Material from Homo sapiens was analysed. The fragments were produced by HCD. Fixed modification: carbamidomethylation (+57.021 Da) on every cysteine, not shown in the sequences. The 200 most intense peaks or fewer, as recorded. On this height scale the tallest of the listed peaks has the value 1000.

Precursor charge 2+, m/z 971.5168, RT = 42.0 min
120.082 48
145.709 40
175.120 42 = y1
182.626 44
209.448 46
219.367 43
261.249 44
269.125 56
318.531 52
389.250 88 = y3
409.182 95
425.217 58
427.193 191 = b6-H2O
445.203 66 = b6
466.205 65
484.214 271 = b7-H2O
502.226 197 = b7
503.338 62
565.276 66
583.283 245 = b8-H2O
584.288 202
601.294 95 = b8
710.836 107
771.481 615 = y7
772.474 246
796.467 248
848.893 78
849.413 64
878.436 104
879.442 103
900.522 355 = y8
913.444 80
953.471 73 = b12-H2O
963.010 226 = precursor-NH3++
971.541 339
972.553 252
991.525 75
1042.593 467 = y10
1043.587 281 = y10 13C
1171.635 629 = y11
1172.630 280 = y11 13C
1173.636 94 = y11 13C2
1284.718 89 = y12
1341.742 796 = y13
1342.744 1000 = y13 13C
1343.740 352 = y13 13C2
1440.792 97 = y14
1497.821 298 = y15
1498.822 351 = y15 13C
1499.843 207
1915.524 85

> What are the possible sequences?
SAGGTAGVGLEAAEPTALLTR - firm, 99%

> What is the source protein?
Oxysterols receptor LXR-alpha (NR1H3, Q13133), residues 49 to 69.

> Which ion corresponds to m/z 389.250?
At m/z 389.250: y3, corresponding to the last 3 residues (LTR), charge 1+.